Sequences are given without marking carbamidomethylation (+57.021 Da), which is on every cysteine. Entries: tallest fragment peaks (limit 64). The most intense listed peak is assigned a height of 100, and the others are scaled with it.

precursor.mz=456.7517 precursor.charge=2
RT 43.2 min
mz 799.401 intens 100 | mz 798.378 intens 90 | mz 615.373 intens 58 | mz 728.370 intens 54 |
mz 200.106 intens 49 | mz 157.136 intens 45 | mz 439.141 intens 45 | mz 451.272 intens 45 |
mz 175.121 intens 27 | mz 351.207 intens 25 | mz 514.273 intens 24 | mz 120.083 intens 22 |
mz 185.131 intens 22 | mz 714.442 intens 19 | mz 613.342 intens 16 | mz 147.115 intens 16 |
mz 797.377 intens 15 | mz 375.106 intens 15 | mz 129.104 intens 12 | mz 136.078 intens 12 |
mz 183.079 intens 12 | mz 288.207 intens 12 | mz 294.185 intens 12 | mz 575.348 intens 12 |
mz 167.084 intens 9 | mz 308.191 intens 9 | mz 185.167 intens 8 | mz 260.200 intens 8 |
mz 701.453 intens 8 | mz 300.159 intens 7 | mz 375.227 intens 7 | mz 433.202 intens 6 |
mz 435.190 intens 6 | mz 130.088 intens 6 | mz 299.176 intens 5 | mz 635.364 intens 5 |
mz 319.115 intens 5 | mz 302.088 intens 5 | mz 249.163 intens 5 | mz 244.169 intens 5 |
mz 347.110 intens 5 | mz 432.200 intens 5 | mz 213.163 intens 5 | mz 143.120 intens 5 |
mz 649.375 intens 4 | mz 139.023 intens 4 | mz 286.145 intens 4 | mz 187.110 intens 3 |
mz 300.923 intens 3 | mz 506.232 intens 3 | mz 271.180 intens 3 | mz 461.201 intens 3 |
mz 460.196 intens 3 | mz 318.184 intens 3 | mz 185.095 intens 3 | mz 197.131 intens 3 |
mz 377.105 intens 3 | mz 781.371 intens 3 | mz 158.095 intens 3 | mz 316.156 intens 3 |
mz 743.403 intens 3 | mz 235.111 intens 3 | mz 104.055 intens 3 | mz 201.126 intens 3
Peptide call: IADVYGFK (confidence 0.99)
PTMs: none; Molecular formula: C44H65N9O12; Mass error: +14.9 ppm; Bond coverage: 7 of 7; From protein: Cof-type HAD-IIB family hydrolase (RAK27_17355, A0AAW9K3S6); Residues: 202-209; Measured neutral mass: 911.489 Da; Residues the ladder does not order: none
Assignments: 147.115 = y1, 294.185 = y2, 351.207 = y3, 514.273 = y4, 613.342 = y5, 728.370 = y6, 799.401 = y7, 185.131 = b2, 300.159 = b3, 129.104 = y1-H2O, 130.088 = y1-NH3, 157.136 = a2, 286.145 = internal-ADV, 435.190 = internal-DVYG, 120.083 = Imm-F, 136.078 = Imm-Y

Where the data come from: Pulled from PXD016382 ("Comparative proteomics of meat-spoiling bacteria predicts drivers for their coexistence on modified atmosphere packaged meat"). Recorded for this sample: material: bacterial cells; medium: meat simulation medium; time: exponential growth phase. Proteolytic enzyme: trypsin. Peptides were fragmented with HCD and the spectra were recorded on Q Exactive HF-X.